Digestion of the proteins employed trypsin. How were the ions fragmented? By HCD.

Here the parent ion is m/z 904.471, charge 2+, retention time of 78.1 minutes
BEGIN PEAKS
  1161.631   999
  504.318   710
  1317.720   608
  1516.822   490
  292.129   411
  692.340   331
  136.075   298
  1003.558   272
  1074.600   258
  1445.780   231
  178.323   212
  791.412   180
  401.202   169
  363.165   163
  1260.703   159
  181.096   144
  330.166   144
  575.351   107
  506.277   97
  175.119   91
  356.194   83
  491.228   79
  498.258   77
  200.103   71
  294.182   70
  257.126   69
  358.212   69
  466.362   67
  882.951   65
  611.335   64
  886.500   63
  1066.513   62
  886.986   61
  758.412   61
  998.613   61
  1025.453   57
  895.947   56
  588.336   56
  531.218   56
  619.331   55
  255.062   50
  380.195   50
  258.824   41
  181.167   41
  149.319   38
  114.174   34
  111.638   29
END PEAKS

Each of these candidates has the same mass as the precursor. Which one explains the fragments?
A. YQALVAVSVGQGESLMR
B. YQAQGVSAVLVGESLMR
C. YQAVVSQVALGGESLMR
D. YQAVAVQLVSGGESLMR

Answer B: YQAQGVSAVLVGESLMR. Matched b and y ions per candidate: 7 for A, 14 for B, 7 for C and 7 for D.

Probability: 99%
Marked peaks: 1161.631 (y11); 1317.720 (y13); 1516.822 (y15); 292.129 (b2); 692.340 (y6); 136.075 (immonium Y); 1003.558 (y9); 1074.600 (y10); 1445.780 (y14); 791.412 (y7); 363.165 (b3); 1260.703 (y12); 330.166 (ESL internal); 506.277 (y4); 175.119 (y1); 356.194 (AQGV internal); 491.228 (b4); 200.103 (QA internal); 257.126 (AQG internal); 895.947 (precursor-17^2); 531.218 (b5-17)